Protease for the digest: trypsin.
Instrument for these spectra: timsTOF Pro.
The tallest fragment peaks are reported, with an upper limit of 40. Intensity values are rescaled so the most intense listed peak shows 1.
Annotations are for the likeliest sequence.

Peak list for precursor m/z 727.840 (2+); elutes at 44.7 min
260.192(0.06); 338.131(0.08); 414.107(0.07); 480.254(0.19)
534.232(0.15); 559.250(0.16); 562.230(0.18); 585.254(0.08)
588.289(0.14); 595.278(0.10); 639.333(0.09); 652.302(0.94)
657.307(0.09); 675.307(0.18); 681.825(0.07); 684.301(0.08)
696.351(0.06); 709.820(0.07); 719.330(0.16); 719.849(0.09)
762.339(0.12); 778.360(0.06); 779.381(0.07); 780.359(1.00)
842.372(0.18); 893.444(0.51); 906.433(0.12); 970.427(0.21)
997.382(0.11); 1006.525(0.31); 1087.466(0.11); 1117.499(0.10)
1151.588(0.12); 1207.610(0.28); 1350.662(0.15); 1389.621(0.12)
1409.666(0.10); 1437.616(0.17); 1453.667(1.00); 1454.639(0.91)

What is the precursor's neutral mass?
M = (m/z − 1.00728) × 2 = 1453.665 Da.

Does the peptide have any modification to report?
Yes. What should be reported: carbamidomethylation on C1.

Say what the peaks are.
480.254 -> y4 | 595.278 -> y5 | 652.302 -> y6 | 780.359 -> y7 | 893.444 -> y8 | 1006.525 -> y9 | 1207.610 -> y12 | 562.230 -> b6 | 675.307 -> b7 | 842.372 -> b9-H2O | 534.232 -> a6

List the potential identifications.
  C(cam)SGGSLLQGDGTFR (99%)

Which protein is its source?
Vitelline membrane outer layer protein 1-like (A0A8C1QV72, Cyprinus carpio), residues 145 to 158 (other genes whose proteins hold it: 3).